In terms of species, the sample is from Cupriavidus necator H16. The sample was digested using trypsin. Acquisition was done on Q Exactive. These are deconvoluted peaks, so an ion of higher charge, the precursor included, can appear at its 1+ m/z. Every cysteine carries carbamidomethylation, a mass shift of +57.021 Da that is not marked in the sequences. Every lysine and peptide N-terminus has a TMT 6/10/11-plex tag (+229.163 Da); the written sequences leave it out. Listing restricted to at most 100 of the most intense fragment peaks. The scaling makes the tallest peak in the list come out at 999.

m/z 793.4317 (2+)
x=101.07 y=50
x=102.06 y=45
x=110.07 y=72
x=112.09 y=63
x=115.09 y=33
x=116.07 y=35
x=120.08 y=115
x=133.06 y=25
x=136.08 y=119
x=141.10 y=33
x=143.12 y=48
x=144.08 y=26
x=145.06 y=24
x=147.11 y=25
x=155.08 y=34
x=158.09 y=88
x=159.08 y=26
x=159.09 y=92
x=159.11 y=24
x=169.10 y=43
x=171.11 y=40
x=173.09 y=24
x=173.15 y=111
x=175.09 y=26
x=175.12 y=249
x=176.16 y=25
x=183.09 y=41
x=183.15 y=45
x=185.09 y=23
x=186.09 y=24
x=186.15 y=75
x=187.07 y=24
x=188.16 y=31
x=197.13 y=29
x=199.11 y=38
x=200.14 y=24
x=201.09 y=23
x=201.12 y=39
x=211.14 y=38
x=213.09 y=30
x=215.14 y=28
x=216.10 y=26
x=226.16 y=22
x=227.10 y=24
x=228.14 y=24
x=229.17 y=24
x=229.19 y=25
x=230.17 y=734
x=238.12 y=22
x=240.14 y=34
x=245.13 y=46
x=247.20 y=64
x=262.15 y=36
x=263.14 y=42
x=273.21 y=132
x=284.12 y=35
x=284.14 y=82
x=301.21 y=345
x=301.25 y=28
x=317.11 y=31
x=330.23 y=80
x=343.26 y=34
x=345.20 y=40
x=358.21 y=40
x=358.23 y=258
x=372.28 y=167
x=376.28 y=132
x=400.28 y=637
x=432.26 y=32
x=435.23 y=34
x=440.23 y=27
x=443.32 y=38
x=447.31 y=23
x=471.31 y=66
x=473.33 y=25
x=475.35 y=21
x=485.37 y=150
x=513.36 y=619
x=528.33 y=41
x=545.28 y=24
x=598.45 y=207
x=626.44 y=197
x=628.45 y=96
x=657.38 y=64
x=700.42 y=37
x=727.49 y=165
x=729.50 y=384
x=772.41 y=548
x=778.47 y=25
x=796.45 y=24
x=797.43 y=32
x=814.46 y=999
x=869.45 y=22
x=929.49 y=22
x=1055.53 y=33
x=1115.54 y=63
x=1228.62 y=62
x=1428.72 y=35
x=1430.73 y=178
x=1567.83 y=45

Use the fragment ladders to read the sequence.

Given a precursor m/z of 793.4317 and a charge of 2+, the neutral mass equals 1584.849 Da.

With water plus a proton (19.018) as the starting point, the y ladder from the C-terminus reads:
y1 175.12: +156.10 = R
y2 262.15: +87.03 = S
y4 432.26: +170.11 = maybe A + V, or G + L/I; order not shown
y? 814.46: +382.20 = a stretch that the mass alone does not identify
y? 929.49: +115.03 = D
y? 1115.54: +186.05 = maybe A + D, or E + G; order not shown
y? 1228.62: +113.08 = L/I
From the final y ion to the whole peptide (MH+): 357.24 = Q with the terminal +229.16

The b series goes from the N-terminus, and its starting value is a proton (1.007):
b1 358.23: +357.22 = Q with the terminal +229.16
b2 471.31: +113.08 = L/I
b3 528.33: +57.02 = G
b4 657.38: +129.05 = E
b5 772.41: +115.03 = D
b6 869.45: +97.04 = P
b7 1055.53: +186.08 = W

Across the two ladders, b 1055.53 to the complement of y 432.26: 99.07 = V

So far the sequence reads QLGEDPWV[170.11]SR, with masses in place of the unread parts. L is written for L/I.

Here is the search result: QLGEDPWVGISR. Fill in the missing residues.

The gap of 170.11 is GI, calculated 170.106.
The peptide's calculated mass is 1584.846 Da.

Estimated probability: 0.99
Peak identities:
imm(Q) 101.07
imm(E) 102.06
imm(R-NH3) 112.09
y1-NH3 158.09
imm(W) 159.09
y1 175.12
tag ion 230.17
y2-NH3 245.13
y2 262.15
a1 330.23
y3-NH3 358.21
b1 358.23
y4 432.26
int PWVG 440.23
a2 443.32
b2 471.31
b3 528.33
b4 657.38
b5 772.41
y7-H2O 796.45
y7-NH3 797.43
y7 814.46
b6 869.45
y8 929.49
b7 1055.53
y10 1115.54
y11 1228.62